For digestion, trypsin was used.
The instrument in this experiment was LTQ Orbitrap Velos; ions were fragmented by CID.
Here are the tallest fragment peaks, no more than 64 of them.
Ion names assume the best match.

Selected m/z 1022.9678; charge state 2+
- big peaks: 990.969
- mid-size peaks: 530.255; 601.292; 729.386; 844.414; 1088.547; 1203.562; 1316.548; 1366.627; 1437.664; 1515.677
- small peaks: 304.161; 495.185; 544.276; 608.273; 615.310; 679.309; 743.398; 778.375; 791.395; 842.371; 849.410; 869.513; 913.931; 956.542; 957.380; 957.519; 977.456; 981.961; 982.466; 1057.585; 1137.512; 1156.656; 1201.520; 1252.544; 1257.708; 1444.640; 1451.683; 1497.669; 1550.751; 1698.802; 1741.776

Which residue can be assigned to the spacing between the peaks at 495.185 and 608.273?
With a residue mass of 113.084, leucine or isoleucine (L/I) matches the gap of 113.088.

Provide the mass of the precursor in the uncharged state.
(m/z − 1.00728) × 2 = 2043.921 Da.

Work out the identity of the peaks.
304.16 y(2); 530.26 y(4); 601.29 y(5); 729.39 y(6); 844.41 y(7); 1088.55 y(9); 1203.56 y(10); 1366.63 y(11); 1437.66 y(12); 1550.75 y(13); 849.41 y(14)(2+); 913.93 y(15)(2+); 495.19 b(4); 608.27 b(5); 679.31 b(6); 842.37 b(7); 1201.52 b(10); 1316.55 b(11); 1444.64 b(12); 1515.68 b(13); 1741.78 b(15); 544.28 b(5)-64; 615.31 b(6)-64; 778.38 b(7)-64; 1252.54 b(11)-64; 1451.68 b(13)-64; 1497.67 b(13)-18; 990.97 precursor-64(2+)

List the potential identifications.
M(ox)AEFLAYDMIDKAPEER (0.99)